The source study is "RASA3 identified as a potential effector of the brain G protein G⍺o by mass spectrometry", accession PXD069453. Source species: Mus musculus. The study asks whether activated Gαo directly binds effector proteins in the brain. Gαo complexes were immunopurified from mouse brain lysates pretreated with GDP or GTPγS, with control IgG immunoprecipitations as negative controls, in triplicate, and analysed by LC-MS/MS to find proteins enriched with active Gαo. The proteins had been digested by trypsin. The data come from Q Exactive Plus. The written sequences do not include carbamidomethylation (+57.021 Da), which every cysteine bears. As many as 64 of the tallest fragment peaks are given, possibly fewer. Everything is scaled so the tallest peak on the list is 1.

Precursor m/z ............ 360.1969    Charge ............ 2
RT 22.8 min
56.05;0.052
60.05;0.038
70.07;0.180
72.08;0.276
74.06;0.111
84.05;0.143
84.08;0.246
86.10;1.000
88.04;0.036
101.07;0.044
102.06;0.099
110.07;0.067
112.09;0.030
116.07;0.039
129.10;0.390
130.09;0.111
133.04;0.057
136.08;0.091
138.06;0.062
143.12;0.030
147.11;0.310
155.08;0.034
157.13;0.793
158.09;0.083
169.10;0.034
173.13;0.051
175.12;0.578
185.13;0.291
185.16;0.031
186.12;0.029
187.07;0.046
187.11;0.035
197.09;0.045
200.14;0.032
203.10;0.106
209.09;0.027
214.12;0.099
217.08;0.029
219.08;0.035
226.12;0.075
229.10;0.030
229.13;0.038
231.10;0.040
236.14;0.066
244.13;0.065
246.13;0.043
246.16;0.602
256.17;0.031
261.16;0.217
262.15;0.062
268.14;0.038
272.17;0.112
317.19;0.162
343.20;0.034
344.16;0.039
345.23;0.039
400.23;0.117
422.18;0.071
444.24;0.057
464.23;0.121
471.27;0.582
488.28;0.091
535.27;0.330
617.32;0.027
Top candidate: ALAM(ox)AAR - confident
Precursor error: -0.5 ppm | Matched intensity: 55% | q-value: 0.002 | Protein match: Myosin-14 (Myh14, Q6URW6) | Position in protein: 1634-1640 | Protein's organism: Mus musculus
Fragment assignments:
y1 175.12
y2 246.16
y3 317.19
y4 464.23
y5 535.27
y5^2 268.14
b2 185.13
b3 256.17
y1-NH3 158.09
y2-NH3 229.13
y4-CH4SO 400.23
y5-CH4SO 471.27
y5-CH4SO^2 236.14
a2 157.13
int AM(ox) 219.08
imm. L/I 86.10
imm. R-NH3 112.09